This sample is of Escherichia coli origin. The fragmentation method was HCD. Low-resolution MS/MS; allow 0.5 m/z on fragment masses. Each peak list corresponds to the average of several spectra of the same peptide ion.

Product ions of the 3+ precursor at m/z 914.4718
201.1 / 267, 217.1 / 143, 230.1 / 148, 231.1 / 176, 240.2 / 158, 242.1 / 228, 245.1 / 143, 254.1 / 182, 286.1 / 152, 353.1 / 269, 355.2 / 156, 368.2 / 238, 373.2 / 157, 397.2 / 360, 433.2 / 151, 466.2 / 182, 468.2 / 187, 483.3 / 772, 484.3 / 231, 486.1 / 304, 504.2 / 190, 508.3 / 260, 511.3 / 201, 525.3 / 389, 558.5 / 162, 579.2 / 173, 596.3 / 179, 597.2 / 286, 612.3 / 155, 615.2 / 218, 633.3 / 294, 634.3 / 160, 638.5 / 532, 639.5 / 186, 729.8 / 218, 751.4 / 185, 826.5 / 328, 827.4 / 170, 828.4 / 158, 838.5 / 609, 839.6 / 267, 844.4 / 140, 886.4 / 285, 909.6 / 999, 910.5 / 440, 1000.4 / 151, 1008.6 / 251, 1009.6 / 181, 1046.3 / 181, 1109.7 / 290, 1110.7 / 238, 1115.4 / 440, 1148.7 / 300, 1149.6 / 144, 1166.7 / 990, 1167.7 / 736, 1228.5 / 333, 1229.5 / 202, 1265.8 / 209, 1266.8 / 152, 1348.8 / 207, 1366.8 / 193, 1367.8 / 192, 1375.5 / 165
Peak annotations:
b(2)	201.1
y(3)	397.2
b(5)-H2O	486.1
b(5)	504.2
y(4)-NH3	508.3
y(4)	525.3
b(6)-H2O	615.2
b(6)	633.3
b(6) isotope	634.3
y(5)	638.5
y(5) isotope	639.5
b(14)-H2O++	729.8
y(6)	751.4
y(7)	838.5
y(7) isotope	839.6
b(9)	886.4
y(8)	909.6
y(8) isotope	910.5
b(10)	1000.4
y(9)	1008.6
y(9) isotope	1009.6
y(20)-H2O++	1046.3
y(10)	1109.7
y(10) isotope	1110.7
b(11)	1115.4
y(11)-H2O	1148.7
y(11)	1166.7
y(11) isotope	1167.7
b(12)	1228.5
b(12) isotope	1229.5
y(12)	1265.8
y(12) isotope	1266.8
y(13)-H2O	1348.8
y(13)	1366.8
y(13) isotope	1367.8
b(13)	1375.5
Rank 1: EASTDEPGVNDLFTVGTVASILQML(+6)K
Posterior probability: 99%
Molecular formula: C113[13C]6H195N29O42S
Calculated mass: 2740.3936 Da
Matched intensity: 67%
Bond coverage: 18 of 25
Protein: Lon protease (lon, P0A9M0)
Position in protein: 57-82
Organism: Escherichia coli